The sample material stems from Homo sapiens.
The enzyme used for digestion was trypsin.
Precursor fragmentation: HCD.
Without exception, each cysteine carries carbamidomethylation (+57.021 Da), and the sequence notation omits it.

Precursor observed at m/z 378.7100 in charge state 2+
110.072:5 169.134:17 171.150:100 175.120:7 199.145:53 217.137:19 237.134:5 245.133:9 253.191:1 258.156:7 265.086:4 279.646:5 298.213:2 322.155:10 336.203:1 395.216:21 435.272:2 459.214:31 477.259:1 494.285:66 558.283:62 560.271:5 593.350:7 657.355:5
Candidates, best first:
* VVVHM[+15.9949]R - probable
Mass error: -7.6 ppm; Observed mass: 755.405 Da; Order not shown by the fragments: none
Ion assignments:
m/z 175.12: y1
m/z 322.16: y2
m/z 459.21: y3
m/z 558.28: y4
m/z 279.65: y4++
m/z 657.36: y5
m/z 199.15: b2
m/z 298.21: b3
m/z 435.27: b4
m/z 258.16: y2-CH4SO
m/z 395.22: y3-CH4SO
m/z 494.29: y4-CH4SO
m/z 593.35: y5-CH4SO
m/z 171.15: a2
m/z 237.13: internal-VH
m/z 336.20: internal-VVH
m/z 110.07: imm H